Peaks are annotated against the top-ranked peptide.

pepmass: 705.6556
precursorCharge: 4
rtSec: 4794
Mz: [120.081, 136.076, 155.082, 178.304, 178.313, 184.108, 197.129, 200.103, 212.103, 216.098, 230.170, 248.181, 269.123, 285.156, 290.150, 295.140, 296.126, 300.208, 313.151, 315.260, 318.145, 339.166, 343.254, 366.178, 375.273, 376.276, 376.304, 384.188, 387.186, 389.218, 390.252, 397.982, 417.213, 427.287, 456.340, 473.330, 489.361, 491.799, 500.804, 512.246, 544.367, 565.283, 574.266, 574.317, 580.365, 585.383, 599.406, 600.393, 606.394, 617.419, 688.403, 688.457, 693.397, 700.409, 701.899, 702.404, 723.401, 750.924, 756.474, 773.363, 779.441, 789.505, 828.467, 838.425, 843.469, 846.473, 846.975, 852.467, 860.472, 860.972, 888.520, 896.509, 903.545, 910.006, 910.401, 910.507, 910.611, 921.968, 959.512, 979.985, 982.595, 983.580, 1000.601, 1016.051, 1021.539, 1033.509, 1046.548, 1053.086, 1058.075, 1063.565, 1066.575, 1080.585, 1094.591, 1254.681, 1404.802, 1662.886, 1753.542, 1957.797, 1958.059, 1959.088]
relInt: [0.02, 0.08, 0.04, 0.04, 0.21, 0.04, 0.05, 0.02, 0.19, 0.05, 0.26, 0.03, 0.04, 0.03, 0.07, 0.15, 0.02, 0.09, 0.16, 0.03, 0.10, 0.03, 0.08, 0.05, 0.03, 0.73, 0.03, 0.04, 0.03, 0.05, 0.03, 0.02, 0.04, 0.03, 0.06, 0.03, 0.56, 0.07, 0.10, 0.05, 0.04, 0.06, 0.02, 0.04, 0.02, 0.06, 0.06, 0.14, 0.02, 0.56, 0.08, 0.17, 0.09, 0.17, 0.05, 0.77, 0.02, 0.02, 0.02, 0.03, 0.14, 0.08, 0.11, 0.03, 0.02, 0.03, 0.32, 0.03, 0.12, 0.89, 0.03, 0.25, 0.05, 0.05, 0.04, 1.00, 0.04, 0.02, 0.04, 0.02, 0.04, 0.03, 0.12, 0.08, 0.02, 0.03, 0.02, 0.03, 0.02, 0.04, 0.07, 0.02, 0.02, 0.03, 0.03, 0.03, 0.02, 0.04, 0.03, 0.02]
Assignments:
376.28 → y1
489.36 → y2
617.42 → y3
688.46 → y4
789.51 → y5
903.55 → y6
1000.60 → y7
500.80 → y7++
343.25 → b1
456.34 → b2
585.38 → b3
700.41 → b4
828.47 → b5
959.51 → b6
1046.55 → b7
702.40 → b8++
750.92 → b9++
779.44 → b10++
860.97 → b11++
910.51 → b12++
1016.05 → b14++
1066.58 → b15++
599.41 → y3-H2O
600.39 → y3-NH3
982.60 → y7-H2O
983.58 → y7-NH3
491.80 → y7-H2O++
693.40 → b8-H2O++
852.47 → b11-NH3++
1058.08 → b15-NH3++
315.26 → a1
155.08 → internal PG
184.11 → internal PN-CO
197.13 → internal VP
200.10 → internal AQ
212.10 → internal PN
216.10 → internal NT
295.14 → internal PNT-H2O
313.15 → internal PNT
318.15 → internal PGY
384.19 → internal PNTA
417.21 → internal PGYV
512.25 → internal PNTAQ
136.08 → imm(Y)
230.17 → whole tag
Possible identities:
1) (+229.16)-ILEDQMSK(+229.16)PGYVPNTAQIK(+229.16) (99%)
Modified residues: a TMT 6/10/11-plex tag on the N-terminus, a TMT 6/10/11-plex tag on K8 and a TMT 6/10/11-plex tag on K19
Precursor error: +2.2 ppm
Share of listed intensity explained: 75%
Bonds covered: 18 of 18
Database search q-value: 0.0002
Precursor neutral mass: 2818.593 Da
Residues whose order the peaks leave open: none

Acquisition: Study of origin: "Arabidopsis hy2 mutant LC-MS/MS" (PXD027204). Sample species: Arabidopsis thaliana. Proteins were proteolysed with trypsin. Instrument: Orbitrap Fusion Lumos (fragmentation by HCD).